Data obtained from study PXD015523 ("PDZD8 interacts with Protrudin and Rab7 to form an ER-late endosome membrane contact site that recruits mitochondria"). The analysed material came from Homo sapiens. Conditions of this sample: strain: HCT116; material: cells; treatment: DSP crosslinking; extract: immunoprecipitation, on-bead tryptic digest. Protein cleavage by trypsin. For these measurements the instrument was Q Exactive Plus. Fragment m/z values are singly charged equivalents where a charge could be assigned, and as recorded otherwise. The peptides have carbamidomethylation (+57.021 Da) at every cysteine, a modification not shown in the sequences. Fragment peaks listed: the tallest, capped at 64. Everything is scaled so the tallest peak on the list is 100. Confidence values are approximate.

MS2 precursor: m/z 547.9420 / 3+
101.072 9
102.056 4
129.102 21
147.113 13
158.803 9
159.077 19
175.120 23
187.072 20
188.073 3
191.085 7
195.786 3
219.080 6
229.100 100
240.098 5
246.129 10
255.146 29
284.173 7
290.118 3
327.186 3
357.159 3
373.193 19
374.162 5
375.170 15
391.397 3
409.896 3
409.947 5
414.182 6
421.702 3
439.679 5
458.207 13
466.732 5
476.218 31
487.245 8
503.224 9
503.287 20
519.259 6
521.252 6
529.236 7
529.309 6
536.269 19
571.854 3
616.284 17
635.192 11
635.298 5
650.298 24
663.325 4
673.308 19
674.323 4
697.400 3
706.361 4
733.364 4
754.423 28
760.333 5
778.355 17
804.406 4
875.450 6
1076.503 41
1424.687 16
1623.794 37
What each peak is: 101.072 (imm Q), 102.056 (imm E), 129.102 (y1-H2O), 147.113 (y1), 284.173 (y2), 374.162 (b3), 487.245 (b4), 616.284 (b5), 673.308 (b6), 697.400 (y6), 754.423 (y7), 760.333 (b7)
Proposed sequence: RGCLEGSQGTQALHK
How sure: 90%
Lower-ranked matches: none found
Mods: only the fixed ones; Calculated monoisotopic mass: 1640.8053 Da; Bonds covered: 9 of 14; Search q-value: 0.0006; Protein match: Nuclear receptor 2C2-associated protein (NR2C2AP, Q86WQ0); Species: Homo sapiens; Precursor neutral mass: 1640.804 Da; Order not fixed by the main ion series: R1-C3, T10-L13